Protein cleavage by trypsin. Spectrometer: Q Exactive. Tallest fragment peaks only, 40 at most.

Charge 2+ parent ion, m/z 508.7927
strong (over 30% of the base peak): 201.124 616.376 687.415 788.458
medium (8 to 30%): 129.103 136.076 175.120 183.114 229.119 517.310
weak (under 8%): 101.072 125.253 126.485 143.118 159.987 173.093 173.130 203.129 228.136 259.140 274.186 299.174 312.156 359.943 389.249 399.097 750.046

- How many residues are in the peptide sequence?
  Residue count: 9.

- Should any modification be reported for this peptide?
  No, nothing to report.

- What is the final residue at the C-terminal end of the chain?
  Arginine, symbol R.

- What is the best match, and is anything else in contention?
  DLTAVQITR
How sure: near certain

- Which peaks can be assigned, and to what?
  201.124: a2; 788.458: y7; 616.376: y5; 687.415: y6; 517.310: y4; 229.119: b2; 175.120: y1; 173.093: int(TA); 312.156: b3-18; 389.249: y3; 259.140: y2-17; 228.136: int(VQ); 101.072: imm Q

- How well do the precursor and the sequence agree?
  The theoretical m/z is 508.7904, which gives an error of +4.6 ppm.

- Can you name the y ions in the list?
  y1, y3, y4, y5, y6 and y7.

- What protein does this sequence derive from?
  C-terminal processing peptidase (HMPREF9195_00595, A0AA87NSE1, Treponema medium), residues 406 to 414.